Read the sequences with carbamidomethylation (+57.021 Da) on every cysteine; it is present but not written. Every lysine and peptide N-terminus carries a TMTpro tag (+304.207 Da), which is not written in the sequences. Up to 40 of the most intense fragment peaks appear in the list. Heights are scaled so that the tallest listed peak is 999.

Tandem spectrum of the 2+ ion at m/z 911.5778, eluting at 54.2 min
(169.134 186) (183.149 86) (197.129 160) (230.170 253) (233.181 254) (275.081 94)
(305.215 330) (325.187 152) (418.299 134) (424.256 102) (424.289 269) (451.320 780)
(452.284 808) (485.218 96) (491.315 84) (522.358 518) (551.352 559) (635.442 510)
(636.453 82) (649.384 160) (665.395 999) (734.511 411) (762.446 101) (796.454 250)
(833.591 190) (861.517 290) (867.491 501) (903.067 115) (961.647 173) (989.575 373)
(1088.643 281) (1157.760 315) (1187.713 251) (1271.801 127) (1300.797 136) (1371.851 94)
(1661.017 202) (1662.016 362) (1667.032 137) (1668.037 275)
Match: FVNPVQVVLAK, 99%
Formula: C74[13C]14H146N16[15N]4O20; Precursor error: +2.0 ppm; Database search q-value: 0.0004; Organism: Homo sapiens; Residues whose order the peaks leave open: none
Fragment assignments:
mz,ion
451.320,y1
522.358,y2
635.442,y3
734.511,y4
1157.760,y8
1271.801,y9
452.284,b1
551.352,b2
665.395,b3
762.446,b4
861.517,b5
989.575,b6
1088.643,b7
1187.713,b8
1300.797,b9
424.289,a1
903.067,prec-NH3^2
169.134,int PV-CO
197.129,int PV
325.187,int PVQ
424.256,int PVQV
305.215,whole tag

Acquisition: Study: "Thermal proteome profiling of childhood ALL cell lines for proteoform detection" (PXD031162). The sample was prepared from Homo sapiens. Cells heated 3 min at 8 temperatures (41–63 °C), freeze-thaw lysis, soluble fraction digested with Lys-C/trypsin, TMTpro 16-plex labeled (two cell lines per set), HiRIEF fractionation (pI 3-10), nanoLC C18 on Q Exactive HF, DDA top5 HCD. Sample conditions: material: cells; health: childhood B cell precursor acute lymphoblastic leukemia; extract: soluble protein after heat treatment; fraction: 56. Digestion enzyme: trypsin. Fragmentation by HCD; spectra measured on Q Exactive HF.